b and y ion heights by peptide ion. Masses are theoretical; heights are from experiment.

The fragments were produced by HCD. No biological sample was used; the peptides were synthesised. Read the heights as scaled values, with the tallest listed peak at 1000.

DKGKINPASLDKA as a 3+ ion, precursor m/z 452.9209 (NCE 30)
• 218.150:356 (y2+)
• 244.129:506 (b2+)
• 267.150:23 (y5++)
• 328.690:57 (b6++)
• 333.177:287 (y3+)
• 351.195:678 (y7++)
• 377.216:149 (b7++)
• 412.735:230 (b8++)
• 429.246:287 (b4+)
• 446.261:149 (y4+)
• 456.251:207 (b9++)
• 512.793:103 (b10++)
• 533.293:1000 (y5+)
• 542.330:264 (b5+)
• 557.317:471 (y11++)
• 570.306:195 (b11++)
• 604.330:241 (y6+)
• 656.373:276 (b6+)
• 701.383:448 (y7+)
• 815.426:80 (y8+)
• 911.495:57 (b9+)
• 928.510:57 (y9+)

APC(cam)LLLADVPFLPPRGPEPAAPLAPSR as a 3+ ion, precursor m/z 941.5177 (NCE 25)
• 169.097:40 (b2+)
• 175.119:50 (y1+)
• 329.128:90 (b3+)
• 359.204:20 (y3+)
• 442.212:130 (b4+)
• 555.296:240 (b5+)
• 640.378:40 (y6+)
• 668.380:200 (b6+)
• 711.415:30 (y7+)
• 739.417:130 (b7+)
• 756.918:440 (y15++)
• 813.460:40 (y16++)
• 854.444:110 (b8+)
• 879.505:40 (y9+)
• 935.520:1000 (y18++)
• 953.512:200 (b9+)
• 985.055:280 (y19++)
• 1042.568:390 (y20++)
• 1056.569:20 (b20++)
• 1078.087:510 (y21++)
• 1134.629:450 (y22++)
• 1191.171:230 (y23++)
• 1247.713:80 (y24++)
• 1310.718:30 (b12+)
• 1327.728:70 (y25++)

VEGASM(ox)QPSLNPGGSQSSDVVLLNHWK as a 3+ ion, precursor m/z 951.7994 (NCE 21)
• 719.303:375 (b7+)
• 862.442:500 (y16++)
• 919.463:250 (y17++)
• 1068.048:1000 (y20++)
• 1130.515:250 (b11+)

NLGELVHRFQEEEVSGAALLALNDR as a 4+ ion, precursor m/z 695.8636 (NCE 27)
• 175.119:71 (y1+)
• 228.134:20 (b2+)
• 290.146:20 (y2+)
• 294.659:10 (y5++)
• 351.201:82 (y6++)
• 404.189:184 (y3+)
• 407.743:31 (y7++)
• 517.273:449 (y4+)
• 527.282:10 (b5+)
• 560.950:20 (b14+++)
• 588.310:827 (y5+)
• 608.967:10 (b16+++)
• 632.646:51 (b17+++)
• 656.325:41 (b18+++)
• 694.020:20 (b19+++)
• 701.394:459 (y6+)
• 731.715:10 (b20+++)
• 791.386:92 (b13++)
• 814.478:102 (y7+)
• 840.921:143 (b14++)
• 884.437:41 (b15++)
• 885.515:20 (y8+)
• 889.468:10 (y24+++)
• 912.947:214 (b16++)
• 948.466:469 (b17++)
• 983.984:1000 (b18++)
• 1040.526:428 (b19++)
• 1097.069:20 (b20++)
• 1132.587:10 (b21++)